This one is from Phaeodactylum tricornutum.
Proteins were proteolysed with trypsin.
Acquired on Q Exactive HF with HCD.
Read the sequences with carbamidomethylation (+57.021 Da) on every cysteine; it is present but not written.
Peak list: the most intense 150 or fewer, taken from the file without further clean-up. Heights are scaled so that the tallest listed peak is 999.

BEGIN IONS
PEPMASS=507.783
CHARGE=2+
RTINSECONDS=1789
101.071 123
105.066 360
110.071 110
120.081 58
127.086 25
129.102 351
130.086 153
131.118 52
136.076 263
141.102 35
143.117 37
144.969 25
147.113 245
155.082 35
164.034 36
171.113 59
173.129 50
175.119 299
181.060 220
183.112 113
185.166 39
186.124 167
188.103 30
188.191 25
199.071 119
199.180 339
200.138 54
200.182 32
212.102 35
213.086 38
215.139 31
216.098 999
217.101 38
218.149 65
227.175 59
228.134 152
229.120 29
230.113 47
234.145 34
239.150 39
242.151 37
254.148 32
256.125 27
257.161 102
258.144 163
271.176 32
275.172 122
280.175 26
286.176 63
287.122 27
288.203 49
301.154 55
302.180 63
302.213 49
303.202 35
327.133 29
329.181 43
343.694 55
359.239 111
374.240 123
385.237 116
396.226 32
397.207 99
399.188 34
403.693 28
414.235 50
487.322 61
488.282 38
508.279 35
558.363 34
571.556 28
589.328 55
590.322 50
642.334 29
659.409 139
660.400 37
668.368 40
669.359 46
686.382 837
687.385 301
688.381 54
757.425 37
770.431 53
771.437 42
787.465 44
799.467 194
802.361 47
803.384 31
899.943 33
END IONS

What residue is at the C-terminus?
Residue: arginine (R).

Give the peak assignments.
| m/z | ion |
|---|---|
| 175.119 | y1 +R |
| 288.203 | y2 +L |
| 359.239 | y3 +A |
| 488.282 | y4 +E |
| 589.328 | y5 +T |
| 686.382 | y6 +P |
| 343.694 | y6(2+) |
| 799.467 | y7 +L |
| 216.098 | b2 +SQ |
| 329.181 | b3 +L |
| 271.176 | y2-NH3 |
| 668.368 | y6-H2O |
| 669.359 | y6-NH3 |
| 199.071 | b2-NH3 |
| 188.103 | a2 |
| 399.188 | int PTEA |
| 101.071 | imm. Q |
| 217.101 | b2 M+1 |
| 687.385 | y6 M+1 |

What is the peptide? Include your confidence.
SQLPTEALR
Assignment confidence: 99%
Probably co-isolated: ILQTALVQK (2+), giving y1 147.113, b2 227.175, y2 275.172, y3 374.240, y4 487.322, y5 558.363, y6 659.409, y7 787.465